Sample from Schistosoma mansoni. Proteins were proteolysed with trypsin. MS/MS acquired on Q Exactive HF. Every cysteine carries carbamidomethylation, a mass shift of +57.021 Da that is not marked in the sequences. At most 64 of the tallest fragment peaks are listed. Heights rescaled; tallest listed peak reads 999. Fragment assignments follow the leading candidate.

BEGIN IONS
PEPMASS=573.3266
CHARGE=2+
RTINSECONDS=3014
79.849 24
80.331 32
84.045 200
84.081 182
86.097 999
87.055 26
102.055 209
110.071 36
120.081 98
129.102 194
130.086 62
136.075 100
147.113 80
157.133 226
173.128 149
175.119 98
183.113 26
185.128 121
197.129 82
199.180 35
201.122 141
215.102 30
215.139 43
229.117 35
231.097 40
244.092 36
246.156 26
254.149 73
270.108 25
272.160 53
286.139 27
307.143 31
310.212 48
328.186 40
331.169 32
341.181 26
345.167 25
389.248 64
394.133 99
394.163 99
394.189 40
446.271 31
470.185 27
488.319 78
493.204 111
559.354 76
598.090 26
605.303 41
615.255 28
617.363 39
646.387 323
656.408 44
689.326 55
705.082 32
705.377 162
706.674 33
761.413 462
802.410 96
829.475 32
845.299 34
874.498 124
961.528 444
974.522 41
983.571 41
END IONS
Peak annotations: 86.10 [imm(L/I)]; 157.13 [a2]; 173.13 [int. LS-CO]; 175.12 [y1]; 183.11 [int. LS-H2O]; 185.13 [b2]; 197.13 [int. IT-H2O]; 201.12 [int. LS]; 215.14 [int. IT]; 229.12 [int. LD]; 254.15 [b3-H2O]; 272.16 [b3]; 389.25 [y3]; 488.32 [y4]; 559.35 [y5]; 646.39 [y6]; 761.41 [y7]; 874.50 [y8]; 961.53 [y9]
Peptide: ALSLDSAVITR
Estimated probability: 0.99
Elemental formula: C49H88N14O17 | Calculated mass: 1144.6452 Da | Mass error: -5.7 ppm | Share of listed intensity explained: 57% | Backbone bonds with an ion: 8 of 10 | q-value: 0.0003 | Neutral mass: 1144.639 Da